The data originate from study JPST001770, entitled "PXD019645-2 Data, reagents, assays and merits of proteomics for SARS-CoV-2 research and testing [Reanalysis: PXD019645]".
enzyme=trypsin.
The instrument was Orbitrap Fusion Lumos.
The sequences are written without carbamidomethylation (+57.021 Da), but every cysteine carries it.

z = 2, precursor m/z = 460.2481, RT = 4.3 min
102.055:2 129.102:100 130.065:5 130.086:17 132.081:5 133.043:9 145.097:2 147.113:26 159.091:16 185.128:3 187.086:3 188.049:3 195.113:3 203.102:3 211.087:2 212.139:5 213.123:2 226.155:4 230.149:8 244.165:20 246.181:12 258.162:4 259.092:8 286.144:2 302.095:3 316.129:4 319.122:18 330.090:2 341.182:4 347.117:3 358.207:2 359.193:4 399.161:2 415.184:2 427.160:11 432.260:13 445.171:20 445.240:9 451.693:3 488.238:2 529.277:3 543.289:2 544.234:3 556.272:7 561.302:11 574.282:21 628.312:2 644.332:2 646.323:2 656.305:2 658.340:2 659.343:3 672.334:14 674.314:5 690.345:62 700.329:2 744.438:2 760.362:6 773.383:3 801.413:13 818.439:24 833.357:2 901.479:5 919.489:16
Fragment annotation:
| m/z | ion |
|---|---|
| 102.055 | imm E |
| 129.102 | y1-H2O+ |
| 130.086 | y1-NH3+ |
| 147.113 | y1+ |
| 159.091 | imm W |
| 212.139 | b2-H2O+ |
| 213.123 | b2-NH3+ |
| 230.149 | b2+ |
| 246.181 | y2+ |
| 259.092 | internal-EE |
| 316.129 | internal-EW |
| 341.182 | b3-H2O+ |
| 359.193 | b3+ |
| 427.160 | internal-EEW-H2O |
| 432.260 | y3+ |
| 445.171 | internal-EEW |
| 488.238 | b4+ |
| 543.289 | y4-H2O+ |
| 561.302 | y4+ |
| 646.323 | a5+ |
| 656.305 | b5-H2O+ |
| 672.334 | y5-H2O+ |
| 674.314 | b5+ |
| 690.345 | y5+ |
| 773.383 | b6+ |
| 801.413 | y6-NH3+ |
| 818.439 | y6+ |
| 919.489 | precursor+ |
Best match: TKEEWVK
Chance of being right: 99%
Formula: C42H66N10O13; Calculated monoisotopic mass: 918.4811 Da; Bonds covered: 6 of 6; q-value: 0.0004